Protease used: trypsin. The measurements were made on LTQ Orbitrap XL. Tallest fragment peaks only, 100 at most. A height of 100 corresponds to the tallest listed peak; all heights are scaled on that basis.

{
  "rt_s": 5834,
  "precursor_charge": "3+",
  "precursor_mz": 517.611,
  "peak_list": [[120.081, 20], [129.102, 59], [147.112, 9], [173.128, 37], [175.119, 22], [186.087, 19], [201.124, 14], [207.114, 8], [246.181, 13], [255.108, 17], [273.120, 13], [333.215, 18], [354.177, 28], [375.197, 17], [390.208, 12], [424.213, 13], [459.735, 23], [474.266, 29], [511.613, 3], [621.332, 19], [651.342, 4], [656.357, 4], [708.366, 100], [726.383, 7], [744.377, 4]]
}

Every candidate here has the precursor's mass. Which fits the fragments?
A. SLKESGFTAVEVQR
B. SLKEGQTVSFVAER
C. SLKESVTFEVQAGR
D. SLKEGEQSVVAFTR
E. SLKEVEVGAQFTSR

SLKEGQTVSFVAER, candidate B.

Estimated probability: 99%
Peak annotations:
| m/z | ion |
|---|---|
| 120.081 | imm F |
| 173.128 | a2 |
| 175.119 | y1 |
| 186.087 | int(GQ) |
| 201.124 | b2 |
| 375.197 | y3 |
| 474.266 | y4 |
| 621.332 | y5 |
| 708.366 | y6 |
| 726.383 | b7-H2O |